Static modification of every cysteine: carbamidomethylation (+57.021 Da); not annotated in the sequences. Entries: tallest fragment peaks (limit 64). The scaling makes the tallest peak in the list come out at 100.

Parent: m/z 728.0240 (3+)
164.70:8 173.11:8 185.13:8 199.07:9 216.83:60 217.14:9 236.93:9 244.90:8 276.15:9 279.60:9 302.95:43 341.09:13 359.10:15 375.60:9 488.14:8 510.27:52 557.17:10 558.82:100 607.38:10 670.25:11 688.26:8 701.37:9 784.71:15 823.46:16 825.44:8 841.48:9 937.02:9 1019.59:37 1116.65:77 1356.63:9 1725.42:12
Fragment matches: 276.15: y2 | 510.27: y4 | 823.46: y7 | 1019.59: y9 | 1116.65: y10 | 558.82: y10++ | 199.07: b2-H2O | 359.10: b3-H2O | 488.14: b4-H2O | 688.26: b6-H2O | 607.38: internal PPVSLL
First choice: ESCESLSCLPPVSLLPHEK
Confidence in the match: 0.90
Mods: only the fixed ones
Chemical formula: C93H152N24O32S2
Theoretical neutral mass: 2181.0446 Da
Precursor error: +2.6 ppm
Backbone bonds with an ion: 5 of 18
Source protein: Histone acetyltransferase KAT6A (KAT6A, Q92794)
Position in protein: 180-198

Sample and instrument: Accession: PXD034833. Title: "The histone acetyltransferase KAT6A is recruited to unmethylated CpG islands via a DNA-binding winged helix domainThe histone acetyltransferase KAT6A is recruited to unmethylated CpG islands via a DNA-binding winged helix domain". Sample origin: Homo sapiens. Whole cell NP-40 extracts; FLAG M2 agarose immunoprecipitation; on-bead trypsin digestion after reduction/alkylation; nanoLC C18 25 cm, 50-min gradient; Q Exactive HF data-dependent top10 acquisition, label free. Experimental condition: strain: HEK293; material: cells; extract: FLAG immunoprecipitation. Digestion enzyme: trypsin. The measurements used Q Exactive HF as the mass spectrometer and HCD for fragmentation.